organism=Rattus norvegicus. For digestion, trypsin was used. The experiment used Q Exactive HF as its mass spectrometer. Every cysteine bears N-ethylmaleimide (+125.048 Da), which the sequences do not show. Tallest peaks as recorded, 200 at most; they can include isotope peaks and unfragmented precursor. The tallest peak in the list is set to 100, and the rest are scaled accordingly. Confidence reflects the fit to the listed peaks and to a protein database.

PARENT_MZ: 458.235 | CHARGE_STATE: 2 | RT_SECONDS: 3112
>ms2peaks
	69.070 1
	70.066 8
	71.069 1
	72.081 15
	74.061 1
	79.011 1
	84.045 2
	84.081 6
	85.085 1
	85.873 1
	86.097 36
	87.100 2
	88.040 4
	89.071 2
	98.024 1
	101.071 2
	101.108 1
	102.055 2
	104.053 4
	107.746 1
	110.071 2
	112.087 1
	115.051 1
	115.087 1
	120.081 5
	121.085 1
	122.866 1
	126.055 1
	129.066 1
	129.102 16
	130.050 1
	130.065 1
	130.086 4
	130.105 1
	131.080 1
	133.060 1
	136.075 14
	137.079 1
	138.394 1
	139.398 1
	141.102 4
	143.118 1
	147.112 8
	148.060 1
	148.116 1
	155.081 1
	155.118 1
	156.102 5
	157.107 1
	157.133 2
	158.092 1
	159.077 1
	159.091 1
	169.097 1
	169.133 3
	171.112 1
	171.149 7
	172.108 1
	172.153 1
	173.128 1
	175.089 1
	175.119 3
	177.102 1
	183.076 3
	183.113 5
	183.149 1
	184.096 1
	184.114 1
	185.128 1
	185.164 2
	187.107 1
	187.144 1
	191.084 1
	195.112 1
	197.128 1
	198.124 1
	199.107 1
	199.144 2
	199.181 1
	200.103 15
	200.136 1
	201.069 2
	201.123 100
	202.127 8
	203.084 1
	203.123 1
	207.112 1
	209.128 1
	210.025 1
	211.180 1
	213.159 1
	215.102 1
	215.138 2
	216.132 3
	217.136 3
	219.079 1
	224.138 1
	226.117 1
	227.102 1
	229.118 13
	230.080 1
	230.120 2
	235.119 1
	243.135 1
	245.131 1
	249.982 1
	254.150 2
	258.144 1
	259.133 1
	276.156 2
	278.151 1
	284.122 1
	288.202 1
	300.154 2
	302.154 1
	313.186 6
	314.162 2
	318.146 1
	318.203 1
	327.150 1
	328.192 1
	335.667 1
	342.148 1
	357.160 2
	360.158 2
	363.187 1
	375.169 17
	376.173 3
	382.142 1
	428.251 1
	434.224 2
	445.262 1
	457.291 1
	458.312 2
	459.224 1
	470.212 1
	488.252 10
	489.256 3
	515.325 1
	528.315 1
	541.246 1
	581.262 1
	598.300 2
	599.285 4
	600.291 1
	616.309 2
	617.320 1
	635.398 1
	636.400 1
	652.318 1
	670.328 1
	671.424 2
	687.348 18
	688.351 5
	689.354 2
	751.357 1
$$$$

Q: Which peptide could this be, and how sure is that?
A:
1. DIAQLCK (high)

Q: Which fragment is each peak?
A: 147.112 (y1), 375.169 (y2), 488.252 (y3), 616.309 (y4), 687.348 (y5), 229.118 (b2), 300.154 (b3), 129.102 (y1-H2O), 130.086 (y1-NH3), 357.160 (y2-H2O), 598.300 (y4-H2O), 599.285 (y4-NH3), 335.667 (y5-NH3^2), 88.040 (a1), 201.123 (a2), 157.133 (internal-IA-CO), 172.108 (internal-AQ-CO), 185.128 (internal-IA), 200.103 (internal-AQ), 313.186 (internal-IAQ), 342.148 (internal-LC), 541.246 (internal-AQLC), 84.045 (immonium Q-NH3), 84.081 (immonium K-NH3), 86.097 (immonium L/I), 101.071 (immonium Q), 101.108 (immonium K), 85.085 (immonium K-NH3 M+1), 87.100 (immonium L/I M+1), 148.116 (y1 M+1), 202.127 (a2 M+1), 230.120 (b2 M+1), 376.173 (y2 M+1), 489.256 (y3 M+1), 600.291 (y4-NH3 M+1), 688.351 (y5 M+1), 689.354 (y5 M+2)